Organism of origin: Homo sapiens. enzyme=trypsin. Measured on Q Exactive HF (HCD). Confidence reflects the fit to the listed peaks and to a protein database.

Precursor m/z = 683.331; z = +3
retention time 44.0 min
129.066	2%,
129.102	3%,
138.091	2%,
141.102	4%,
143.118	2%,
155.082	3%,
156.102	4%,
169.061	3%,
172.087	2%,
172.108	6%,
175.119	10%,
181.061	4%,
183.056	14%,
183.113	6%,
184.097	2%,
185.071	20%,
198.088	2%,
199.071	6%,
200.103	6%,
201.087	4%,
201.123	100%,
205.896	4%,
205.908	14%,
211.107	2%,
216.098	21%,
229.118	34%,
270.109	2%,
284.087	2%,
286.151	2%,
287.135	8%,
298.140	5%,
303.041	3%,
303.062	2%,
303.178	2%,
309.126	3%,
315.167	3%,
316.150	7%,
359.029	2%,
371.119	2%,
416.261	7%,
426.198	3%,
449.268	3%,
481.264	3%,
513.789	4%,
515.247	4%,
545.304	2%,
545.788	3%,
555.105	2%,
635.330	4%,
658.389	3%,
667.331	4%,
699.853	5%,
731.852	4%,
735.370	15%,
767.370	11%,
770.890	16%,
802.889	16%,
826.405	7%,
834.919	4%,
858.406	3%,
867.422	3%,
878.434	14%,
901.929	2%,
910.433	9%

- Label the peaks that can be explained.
  175.119 y1 +R; 303.178 y2 +Q; 416.261 y3 +L; 545.304 y4 +E; 658.389 y5 +L; 481.264 y7 2+ +M(ox)R; 545.788 y8 2+ +E; 667.331 y10 2+ +QD; 731.852 y11 2+ +E; 767.370 y12 2+ +A; 802.889 y13 2+ +A; 910.433 y15 2+ +SQ; 229.118 b2 +DL; 316.150 b3 +S; 515.247 b5 +QA; 286.151 y2-NH3; 449.268 y7-CH4SO 2+; 513.789 y8-CH4SO 2+; 635.330 y10-CH4SO 2+; 699.853 y11-CH4SO 2+; 735.370 y12-CH4SO 2+; 770.890 y13-CH4SO 2+; 858.406 y14-NH3 2+; 878.434 y15-CH4SO 2+; 901.929 y15-NH3 2+; 211.107 b2-H2O; 298.140 b3-H2O; 426.198 b4-H2O; 201.123 a2; 172.108 int QA-CO; 198.088 int SQ-H2O; 200.103 int QA; 201.087 int AE; 216.098 int SQ; 287.135 int SQA

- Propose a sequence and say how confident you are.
  DLSQAAEQDEM(ox)RLELQR
Confidence: 0.99
Could also be: none found

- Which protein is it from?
  Somatostatin (SST, P61278), residues 72 to 88.

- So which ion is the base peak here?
  At m/z 201.123 the ion is a2, which denotes the first 2 residues (DL), charge 1+, minus CO.

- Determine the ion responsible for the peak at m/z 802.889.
  That peak, m/z 802.889, is y13 2+: the last 13 residues (AAEQDEMRLELQR), charge 2+.

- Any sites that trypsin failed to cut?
  Missed cleavage count: 1; located after R12.